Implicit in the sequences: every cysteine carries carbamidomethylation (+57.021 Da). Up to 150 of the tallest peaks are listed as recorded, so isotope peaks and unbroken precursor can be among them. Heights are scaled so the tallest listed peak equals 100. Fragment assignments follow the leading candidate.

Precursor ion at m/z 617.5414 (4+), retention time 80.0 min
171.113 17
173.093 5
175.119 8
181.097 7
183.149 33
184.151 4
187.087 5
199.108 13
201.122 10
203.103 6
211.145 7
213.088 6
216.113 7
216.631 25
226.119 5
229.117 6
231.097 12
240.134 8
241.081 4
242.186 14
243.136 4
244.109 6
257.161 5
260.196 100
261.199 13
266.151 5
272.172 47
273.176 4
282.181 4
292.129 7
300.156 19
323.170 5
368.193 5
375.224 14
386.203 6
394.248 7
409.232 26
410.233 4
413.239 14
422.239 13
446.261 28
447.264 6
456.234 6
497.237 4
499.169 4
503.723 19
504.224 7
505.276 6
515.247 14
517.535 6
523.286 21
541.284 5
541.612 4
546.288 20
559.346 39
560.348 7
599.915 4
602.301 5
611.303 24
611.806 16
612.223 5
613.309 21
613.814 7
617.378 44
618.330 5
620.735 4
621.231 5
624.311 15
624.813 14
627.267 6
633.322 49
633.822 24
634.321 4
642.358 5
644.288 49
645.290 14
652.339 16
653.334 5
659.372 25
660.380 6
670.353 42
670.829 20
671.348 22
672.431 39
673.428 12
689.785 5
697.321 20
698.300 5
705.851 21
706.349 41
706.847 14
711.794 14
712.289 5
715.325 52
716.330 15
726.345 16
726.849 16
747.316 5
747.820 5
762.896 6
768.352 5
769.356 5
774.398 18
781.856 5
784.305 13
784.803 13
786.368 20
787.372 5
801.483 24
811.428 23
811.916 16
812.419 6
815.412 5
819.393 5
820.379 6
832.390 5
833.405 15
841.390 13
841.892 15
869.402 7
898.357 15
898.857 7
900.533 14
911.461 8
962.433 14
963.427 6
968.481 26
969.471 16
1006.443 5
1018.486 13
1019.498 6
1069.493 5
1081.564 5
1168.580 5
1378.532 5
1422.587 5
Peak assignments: 260.196 y2 +IK; 375.224 y3 +D; 446.261 y4 +A; 559.346 y5 +L; 672.431 y6 +L; 801.483 y7 +E; 900.533 y8 +V; 1168.580 y10 +TE[Cation:Ca]; 633.322 y11^2+ +P; 726.345 y13^2+ +AD; 841.390 y15^2+ +TE; 257.161 b2 +KQ; 386.203 b3 +E; 515.247 b4 +E; 644.288 b5 +E; 715.325 b6 +A; 786.368 b7 +A; 784.305 b14^2+; 898.357 b16^2+ +VE; 242.186 y2-H2O; 624.311 y11-H2O^2+; 781.856 y14-H2O^2+; 832.390 y15-H2O^2+; 240.134 b2-NH3; 368.193 b3-H2O; 497.237 b4-H2O; 627.267 b5-NH3; 697.321 b6-H2O; 698.300 b6-NH3; 768.352 b7-H2O; 869.402 b8-H2O; 1069.493 b10-H2O; 300.156 int. LAD; 413.239 int. LLAD; 261.199 y2 isotope; 447.264 y4 isotope; 560.348 y5 isotope; 624.813 y11-H2O^2+ isotope; 633.822 y11^2+ isotope; 634.321 y11^2+ 2nd isotope; 645.290 b5 isotope; 673.428 y6 isotope; 716.330 b6 isotope; 726.849 y13^2+ isotope; 784.803 b14^2+ isotope; 787.372 b7 isotope; 841.892 y15^2+ isotope; 898.857 b16^2+ isotope
Peptide call: KQEEEAATEADPTEVELLADIK and a calcium ion in place of two protons (+37.947 Da), position not fixed by the fragments
Reliability: fairly high
Lower-ranked matches: n/a
Protein: Large-conductance mechanosensitive channel (mscL, A0AAX1K4D4)
Position in protein: 99-120
Neutral mass: 2466.136 Da

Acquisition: The sample was obtained from Streptococcus mutans serotype C. Conditions of this sample: material: cytoplasmic membrane; medium: Terleckyj defined medium; genotype: srtA deletion. Protein cleavage by trypsin. Instrument for these spectra: Q Exactive HF.